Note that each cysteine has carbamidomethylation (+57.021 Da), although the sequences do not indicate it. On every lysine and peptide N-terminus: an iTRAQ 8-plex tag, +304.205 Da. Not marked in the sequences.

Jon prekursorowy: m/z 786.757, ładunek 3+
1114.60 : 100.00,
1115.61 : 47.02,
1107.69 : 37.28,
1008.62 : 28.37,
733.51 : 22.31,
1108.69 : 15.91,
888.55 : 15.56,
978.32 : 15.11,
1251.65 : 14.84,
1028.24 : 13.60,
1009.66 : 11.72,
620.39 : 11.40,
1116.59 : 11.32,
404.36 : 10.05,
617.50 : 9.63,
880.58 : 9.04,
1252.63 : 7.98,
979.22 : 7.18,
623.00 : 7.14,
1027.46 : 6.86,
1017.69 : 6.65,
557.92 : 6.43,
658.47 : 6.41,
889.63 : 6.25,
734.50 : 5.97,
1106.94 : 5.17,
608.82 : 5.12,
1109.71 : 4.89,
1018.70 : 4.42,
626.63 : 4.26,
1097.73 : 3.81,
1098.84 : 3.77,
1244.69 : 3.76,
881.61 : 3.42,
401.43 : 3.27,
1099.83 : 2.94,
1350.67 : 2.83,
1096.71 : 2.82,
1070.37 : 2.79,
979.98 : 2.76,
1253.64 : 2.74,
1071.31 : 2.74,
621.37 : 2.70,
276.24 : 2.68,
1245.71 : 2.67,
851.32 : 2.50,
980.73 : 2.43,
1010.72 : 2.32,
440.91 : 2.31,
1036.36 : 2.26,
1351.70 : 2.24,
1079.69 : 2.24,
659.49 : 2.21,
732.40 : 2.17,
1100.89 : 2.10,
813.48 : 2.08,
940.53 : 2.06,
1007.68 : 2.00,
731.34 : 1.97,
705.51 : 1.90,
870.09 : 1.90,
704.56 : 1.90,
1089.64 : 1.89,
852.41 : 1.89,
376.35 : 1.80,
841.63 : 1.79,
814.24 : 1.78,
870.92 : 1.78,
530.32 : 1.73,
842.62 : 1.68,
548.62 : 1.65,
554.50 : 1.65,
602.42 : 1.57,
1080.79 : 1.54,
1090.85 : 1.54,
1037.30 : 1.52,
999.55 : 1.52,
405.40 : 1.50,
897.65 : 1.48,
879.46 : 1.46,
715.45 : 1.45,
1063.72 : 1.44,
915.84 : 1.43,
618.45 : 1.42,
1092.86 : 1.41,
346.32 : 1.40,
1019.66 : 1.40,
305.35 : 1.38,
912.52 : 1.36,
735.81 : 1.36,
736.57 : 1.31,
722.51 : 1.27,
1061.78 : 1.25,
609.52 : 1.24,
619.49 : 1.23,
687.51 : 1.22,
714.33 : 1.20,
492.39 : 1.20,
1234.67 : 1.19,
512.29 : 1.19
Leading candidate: VSEIFQVHPETEQEILR (99%)
Theoretical neutral mass: 2357.2534 Da
Bonds covered: 11 of 16
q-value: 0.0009
From protein: Envoplakin (Evpl, A6HKV2)
Position in protein: 1196-1212
Measured neutral mass: 2357.249 Da
Residues whose order the peaks leave open: S2-E3, T11-E12, Q13-E14, I15-R17
Fragment assignments:
y3: 401.43
b1: 404.36
b1 M+1: 405.40
y9^2+: 557.92
y10-H2O^2+ or y15-H2O^3+: 617.50
b3: 620.39
b3 M+1: 621.37
b8^2+: 623.00
y10^2+: 626.63
y5: 658.47
y5 M+1: 659.49
b4: 733.51
b4 M+1: 734.50
y13^2+: 813.48
b5: 880.58
b5 M+1: 881.61
y7: 888.55
y7 M+1: 889.63
y16^2+: 978.32
b6: 1008.62
b6 M+1: 1009.66
y8: 1017.69
y8 M+1: 1018.70
a7: 1079.69
b7: 1107.69
b7 M+1: 1108.69
y9: 1114.60
y9 M+1: 1115.61
b8: 1244.69
b8 M+1: 1245.71
y10: 1251.65
y10 M+1: 1252.63
y11: 1350.67
y11 M+1: 1351.70

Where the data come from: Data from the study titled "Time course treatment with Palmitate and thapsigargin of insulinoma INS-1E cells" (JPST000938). The biological source of the sample is Rattus rattus. Conditions of this sample: material: INS-1E insulinoma cells; strain: INS-1E. Cleavage enzyme: trypsin. MS/MS on LTQ Orbitrap Velos, fragmentation by CID. Fragment m/z values are accurate only to about 0.5.